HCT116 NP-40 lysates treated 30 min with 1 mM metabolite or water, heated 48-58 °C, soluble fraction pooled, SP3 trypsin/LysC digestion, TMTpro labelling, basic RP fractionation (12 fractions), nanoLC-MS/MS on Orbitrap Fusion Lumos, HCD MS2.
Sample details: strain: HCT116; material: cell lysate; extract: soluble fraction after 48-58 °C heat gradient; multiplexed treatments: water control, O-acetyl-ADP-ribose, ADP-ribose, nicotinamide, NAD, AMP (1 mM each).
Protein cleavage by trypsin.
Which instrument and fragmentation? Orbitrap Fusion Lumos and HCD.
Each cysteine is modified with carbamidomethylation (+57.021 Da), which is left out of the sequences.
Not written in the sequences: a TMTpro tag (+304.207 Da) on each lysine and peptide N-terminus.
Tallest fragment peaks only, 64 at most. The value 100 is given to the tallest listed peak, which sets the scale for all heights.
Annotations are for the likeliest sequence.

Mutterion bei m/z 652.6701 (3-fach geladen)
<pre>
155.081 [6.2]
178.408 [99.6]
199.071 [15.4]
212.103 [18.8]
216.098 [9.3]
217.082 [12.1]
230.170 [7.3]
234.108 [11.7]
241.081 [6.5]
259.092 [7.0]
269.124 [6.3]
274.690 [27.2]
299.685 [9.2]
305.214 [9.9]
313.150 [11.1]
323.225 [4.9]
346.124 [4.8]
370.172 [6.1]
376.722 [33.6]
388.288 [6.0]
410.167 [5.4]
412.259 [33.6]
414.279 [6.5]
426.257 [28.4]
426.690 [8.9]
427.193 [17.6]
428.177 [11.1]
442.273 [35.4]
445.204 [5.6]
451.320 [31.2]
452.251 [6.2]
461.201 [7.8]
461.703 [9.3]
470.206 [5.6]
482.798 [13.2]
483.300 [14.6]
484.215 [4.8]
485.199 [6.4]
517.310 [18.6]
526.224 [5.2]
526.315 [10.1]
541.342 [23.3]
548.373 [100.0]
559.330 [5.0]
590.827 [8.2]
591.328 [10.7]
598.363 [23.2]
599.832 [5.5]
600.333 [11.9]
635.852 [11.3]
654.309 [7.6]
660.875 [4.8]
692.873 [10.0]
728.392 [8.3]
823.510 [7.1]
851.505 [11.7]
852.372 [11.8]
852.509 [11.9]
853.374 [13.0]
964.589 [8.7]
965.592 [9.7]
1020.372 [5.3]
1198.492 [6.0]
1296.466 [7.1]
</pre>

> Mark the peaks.
234.11	y2 +TN
445.20	y4 +PN
442.27	b1 +H
541.34	b2 +V
598.36	b3 +G
299.69	b3++
376.72	b5++ +PG
851.51	b6 +V
426.26	b6++
964.59	b7 +L
482.80	b7++
526.32	b8++ +S
599.83	b9++ +M(+15.99)
216.10	y2-H2O
217.08	y2-NH3
427.19	y4-H2O
428.18	y4-NH3
484.22	y5-H2O
485.20	y5-NH3
517.31	b8-H2O++
590.83	b9-H2O++
414.28	a1
823.51	a6
212.10	int. GPG
269.12	int. GPN
313.15	int. PNT
370.17	int. GPNT
305.21	cleaved tag
483.30	b7++ iso1
591.33	b9-H2O++ iso1
852.51	b6 iso1
965.59	b7 iso1

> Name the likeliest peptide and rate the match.
1. HVGPGVLSM(+15.99)ANAGPNTN (high)

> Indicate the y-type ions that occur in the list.
y2 and y4.